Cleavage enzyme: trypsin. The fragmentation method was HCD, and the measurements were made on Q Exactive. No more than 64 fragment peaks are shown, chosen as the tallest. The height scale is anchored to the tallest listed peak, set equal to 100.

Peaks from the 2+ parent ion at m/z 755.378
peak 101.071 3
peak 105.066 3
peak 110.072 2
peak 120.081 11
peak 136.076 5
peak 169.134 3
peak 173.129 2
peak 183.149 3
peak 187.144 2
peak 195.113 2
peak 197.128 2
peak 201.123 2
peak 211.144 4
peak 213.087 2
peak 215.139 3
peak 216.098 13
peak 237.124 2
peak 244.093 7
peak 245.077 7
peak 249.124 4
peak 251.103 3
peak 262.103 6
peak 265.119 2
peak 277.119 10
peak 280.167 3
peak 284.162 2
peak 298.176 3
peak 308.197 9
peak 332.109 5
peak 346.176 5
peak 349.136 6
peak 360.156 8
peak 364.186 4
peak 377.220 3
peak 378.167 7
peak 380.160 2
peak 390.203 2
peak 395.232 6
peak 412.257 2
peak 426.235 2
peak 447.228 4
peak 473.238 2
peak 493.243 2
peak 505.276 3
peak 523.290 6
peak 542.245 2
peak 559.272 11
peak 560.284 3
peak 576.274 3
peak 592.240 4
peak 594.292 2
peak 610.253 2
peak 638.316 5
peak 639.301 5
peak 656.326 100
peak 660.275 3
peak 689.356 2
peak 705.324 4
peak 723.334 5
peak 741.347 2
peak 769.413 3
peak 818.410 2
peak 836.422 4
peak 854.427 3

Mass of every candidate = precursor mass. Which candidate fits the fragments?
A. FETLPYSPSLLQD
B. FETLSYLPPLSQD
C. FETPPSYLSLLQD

Candidate B, FETLSYLPPLSQD.

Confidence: high
Fragment ions: 101.07: Imm-Q | 120.08: Imm-F | 136.08: Imm-Y | 173.13: internal-LS-CO | 183.15: internal-LP-CO | 187.14: internal-TL-CO | 195.11: internal-PP | 197.13: internal-TL-H2O | 201.12: internal-LS | 211.14: internal-LP | 215.14: internal-TL | 216.10: internal-SQ | 244.09: y2-H2O | 245.08: y2-NH3 | 249.12: a2 | 251.10: internal-SY | 262.10: y2 | 277.12: b2 | 280.17: internal-PLS-H2O | 298.18: internal-PLS | 308.20: internal-LPP | 332.11: y3-NH3 | 346.18: internal-LSY-H2O | 349.14: y3 | 360.16: b3-H2O | 364.19: internal-LSY | 378.17: b3 | 395.23: internal-PPLS | 426.24: internal-PLSQ | 473.24: b4-H2O | 523.29: internal-PPLSQ | 542.25: y5-NH3 | 559.27: y5 | 638.32: y6-H2O | 639.30: y6-NH3 | 656.33: y6 | 723.33: b6-H2O | 741.35: b6 | 769.41: y7 | 836.42: b7-H2O | 854.43: b7